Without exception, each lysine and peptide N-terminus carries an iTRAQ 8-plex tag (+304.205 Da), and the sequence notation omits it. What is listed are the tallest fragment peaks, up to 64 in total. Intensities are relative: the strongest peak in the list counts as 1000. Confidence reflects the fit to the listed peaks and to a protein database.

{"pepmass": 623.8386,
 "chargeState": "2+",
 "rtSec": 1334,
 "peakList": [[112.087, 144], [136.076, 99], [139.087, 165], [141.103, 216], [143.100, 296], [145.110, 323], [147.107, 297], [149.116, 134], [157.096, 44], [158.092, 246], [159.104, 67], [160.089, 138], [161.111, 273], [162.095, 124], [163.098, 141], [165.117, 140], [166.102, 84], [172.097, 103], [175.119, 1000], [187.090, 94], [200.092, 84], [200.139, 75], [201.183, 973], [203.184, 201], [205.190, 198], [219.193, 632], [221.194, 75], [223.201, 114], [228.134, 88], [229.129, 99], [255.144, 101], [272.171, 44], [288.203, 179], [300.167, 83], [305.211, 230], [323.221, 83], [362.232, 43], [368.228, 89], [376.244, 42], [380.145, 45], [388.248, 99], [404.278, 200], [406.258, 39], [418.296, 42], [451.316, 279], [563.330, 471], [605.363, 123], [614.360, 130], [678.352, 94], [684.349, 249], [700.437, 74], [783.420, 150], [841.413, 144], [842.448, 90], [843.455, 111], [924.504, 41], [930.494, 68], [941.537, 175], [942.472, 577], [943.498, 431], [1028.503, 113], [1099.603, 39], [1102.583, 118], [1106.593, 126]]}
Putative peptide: TYDVFAAR - 0.99
PTMs: only the fixed ones | Precursor error: -2.7 ppm | Explained intensity: 27% | Backbone bonds with an ion: 6 of 7 | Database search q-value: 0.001 | Measured neutral mass: 1245.663 Da | Order taken from the database: none
Peak annotations: {"y1": 175.119, "y5": 563.330, "y6": 678.352, "y7": 841.413, "b1": 406.258, "b3": 684.349, "b4": 783.420, "b5": 930.494, "y1-NH3": 158.092, "y2-NH3": 229.129, "y3-NH3": 300.167, "imm. R-NH3": 112.087, "imm. Y": 136.076, "intact tag": 305.211}

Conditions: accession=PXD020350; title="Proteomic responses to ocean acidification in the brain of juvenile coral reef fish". The sample was taken from Acanthochromis polyacanthus. Sample details: material: whole brain; time: juvenile, 5 weeks old; extract: protein, tryptic peptides, SCX fractionated; mixed channels: control and elevated CO2 (short-term, long-term, inter-generational) for sensitive and tolerant parental phenotypes. Digestion enzyme: trypsin. Instrument for these spectra: Q Exactive HF.